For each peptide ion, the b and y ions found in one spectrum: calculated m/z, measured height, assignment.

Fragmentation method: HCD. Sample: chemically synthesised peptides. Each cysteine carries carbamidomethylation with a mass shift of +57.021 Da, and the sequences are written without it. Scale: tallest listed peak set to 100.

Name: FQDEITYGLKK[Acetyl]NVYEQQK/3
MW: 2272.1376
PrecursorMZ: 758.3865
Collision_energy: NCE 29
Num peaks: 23
147.113 9 y1
275.171 9 y2
276.134 39 b2
391.161 15 b3
403.230 9 y3
520.204 10 b4
532.273 13 y4
603.828 4 y9^2
660.370 6 y10^2
688.880 25 y11^2
695.336 22 y5
770.412 23 y12^2
794.404 4 y6
820.936 59 y13^2
877.478 29 y14^2
908.447 17 y7
941.999 16 y15^2
999.513 100 y16^2
999.994 67 b16^2
1063.542 15 y17^2
1078.553 19 y8
1206.648 12 y9
1376.753 4 y11

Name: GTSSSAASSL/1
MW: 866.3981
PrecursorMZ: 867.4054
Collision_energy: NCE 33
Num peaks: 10
132.102 18 y1
159.076 100 b2
219.134 73 y2
246.108 66 b3
306.166 55 y3
333.140 41 b4
448.240 18 y5
491.210 77 b6
562.247 43 b7
649.279 23 b8

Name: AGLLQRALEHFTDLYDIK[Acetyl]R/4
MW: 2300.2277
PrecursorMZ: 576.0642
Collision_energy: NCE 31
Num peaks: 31
129.066 2 b2
175.119 7 y1
229.658 3 y3^2
242.150 3 b3
287.171 3 y4^2
345.224 20 y2
368.703 3 y5^2
425.245 1 y6^2
458.309 26 y3
484.925 1 b13^3
545.312 11 b10^2
573.336 65 y4
606.817 3 y9^2
618.846 9 b11^2
669.370 6 b12^2
675.346 1 y10^2
687.369 3 y16^3
725.064 3 y17^3
726.883 100 b13^2
736.399 16 y5
744.071 5 y18^3
783.425 26 b14^2
823.515 3 b8
849.483 3 y6
864.957 2 b15^2
922.471 7 b16^2
952.557 7 b9
964.510 3 y7
1065.557 4 y8
1089.616 3 b10
1212.626 2 y9

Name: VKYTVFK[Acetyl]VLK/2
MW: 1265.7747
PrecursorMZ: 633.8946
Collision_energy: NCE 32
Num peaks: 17
147.113 6 y1
228.171 26 b2
260.197 5 y2
359.265 6 y3
391.234 13 b3
492.282 3 b4
529.371 8 y4
584.360 31 y9^2
591.350 2 b5
676.439 19 y5
775.508 14 y6
876.555 40 y7
908.524 4 b7
1007.592 3 b8
1039.619 100 y8
1120.677 1 b9
1167.714 2 y9

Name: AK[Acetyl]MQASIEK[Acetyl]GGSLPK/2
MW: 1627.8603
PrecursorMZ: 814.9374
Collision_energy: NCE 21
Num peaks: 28
147.113 1 y1
242.150 100 b2
244.166 62 y2
357.250 14 y3
373.190 38 b3
444.282 6 y4
501.249 20 b4
501.303 4 y5
558.325 35 y6
572.286 46 b5
628.846 5 y12^2
659.318 12 b6
694.366 41 y13^2
728.430 25 y7
741.885 3 b14^2
772.402 13 b7
779.419 9 y14^2
857.473 57 y8
901.445 11 b8
970.557 29 y9
1057.589 81 y10
1071.550 18 b9
1128.626 59 y11
1185.593 6 b11
1256.684 49 y12
1272.625 7 b12
1385.709 17 b13
1387.725 70 y13

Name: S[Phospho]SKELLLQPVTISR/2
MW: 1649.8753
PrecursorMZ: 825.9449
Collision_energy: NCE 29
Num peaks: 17
175.119 5 y1
262.151 10 y2
375.235 4 y3
383.133 4 b3
476.283 12 y4
512.175 13 b4
625.259 11 b5
698.930 20 y12^2
738.343 6 b6
742.446 27 y13^2
800.462 92 y7
851.427 10 b7
913.547 100 y8
979.486 10 b8
1026.631 70 y9
1139.715 44 y10
1268.757 50 y11

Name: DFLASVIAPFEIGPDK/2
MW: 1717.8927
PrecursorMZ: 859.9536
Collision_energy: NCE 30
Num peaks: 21
147.113 3 y1
263.103 85 b2
359.193 11 y3
376.187 61 b3
416.214 61 y4
447.224 23 b4
451.735 2 y8^2
487.253 10 y9^2
529.298 32 y5
534.256 10 b5
633.324 8 b6
658.341 11 y6
746.408 3 b7
805.409 4 y7
902.462 100 y8
973.499 75 y9
1086.583 77 y10
1185.651 16 y11
1272.683 31 y12
1343.721 17 y13
1456.805 2 y14

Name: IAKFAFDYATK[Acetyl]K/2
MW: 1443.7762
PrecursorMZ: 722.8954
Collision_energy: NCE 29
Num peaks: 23
147.113 10 y1
185.128 8 b2
313.223 14 b3
317.218 16 y2
418.266 21 y3
460.292 37 b4
489.303 14 y4
531.329 15 b5
630.835 87 y10^2
652.366 32 y5
666.353 36 y11^2
678.397 6 b6
767.393 24 y6
793.424 7 b7
914.462 50 y7
956.488 2 b8
985.499 80 y8
1027.525 4 b9
1128.572 1 b10
1132.567 100 y9
1260.662 12 y10
1298.678 1 b11
1331.699 5 y11

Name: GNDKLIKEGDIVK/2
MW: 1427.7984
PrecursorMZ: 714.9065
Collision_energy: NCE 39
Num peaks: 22
147.113 100 y1
172.072 28 b2
246.181 56 y2
287.099 23 b3
359.265 26 y3
415.194 34 b4
474.292 5 y4
478.264 7 b9^2
528.278 99 b5
531.314 27 y5
535.777 35 b10^2
571.861 7 y10^2
629.374 6 y11^2
641.362 41 b6
660.356 31 y6
769.457 11 b7
788.451 35 y7
898.499 7 b8
901.535 37 y8
1014.619 24 y9
1070.548 14 b10
1183.632 5 b11

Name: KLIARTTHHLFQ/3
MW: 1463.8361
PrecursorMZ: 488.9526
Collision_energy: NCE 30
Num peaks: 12
147.076 100 y1
242.186 3 b2
294.145 49 y2
461.285 13 b8^2
529.815 54 b9^2
544.288 6 y4
555.794 6 y9^2
586.357 39 b10^2
612.336 44 y10^2
659.891 17 b11^2
668.878 45 y11^2
921.563 7 b8